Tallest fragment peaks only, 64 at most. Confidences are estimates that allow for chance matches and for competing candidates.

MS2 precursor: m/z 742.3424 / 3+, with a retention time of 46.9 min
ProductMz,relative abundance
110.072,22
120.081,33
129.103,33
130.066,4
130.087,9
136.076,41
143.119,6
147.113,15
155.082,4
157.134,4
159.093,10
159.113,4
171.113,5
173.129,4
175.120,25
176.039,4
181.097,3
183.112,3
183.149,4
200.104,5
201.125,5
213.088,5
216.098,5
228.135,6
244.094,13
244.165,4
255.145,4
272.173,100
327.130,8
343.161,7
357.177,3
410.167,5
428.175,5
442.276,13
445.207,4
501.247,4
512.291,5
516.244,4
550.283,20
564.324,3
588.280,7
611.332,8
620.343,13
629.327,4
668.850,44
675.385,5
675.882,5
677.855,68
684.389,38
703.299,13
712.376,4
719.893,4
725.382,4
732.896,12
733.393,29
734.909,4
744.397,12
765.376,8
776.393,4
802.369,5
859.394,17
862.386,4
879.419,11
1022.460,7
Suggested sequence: TSQQALFPDNTYGVDSGGDPR
Probability: 99%
Share of listed intensity explained: 36% | Cleavages seen: 12 of 20 | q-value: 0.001 | Neutral mass: 2224.005 Da | Stretches of unproven order: T1-Q4, P8-T11, G17-D19
Fragment assignments: 272.173: y2+, 136.076: immonium Y, 120.081: immonium F, 175.120: y1+, 859.394: y9+, 703.299: y7+, 327.130: int(PDN), 588.280: y6+, 1022.460: y10+, 802.369: y8+, 428.175: b4-NH3+, 255.145: y2-NH3+, 776.393: b7+, 516.244: b5+, 445.207: b4+, 629.327: b6+, 501.247: y5+

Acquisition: Protein digestion was performed with trypsin. The data were collected using HCD fragmentation.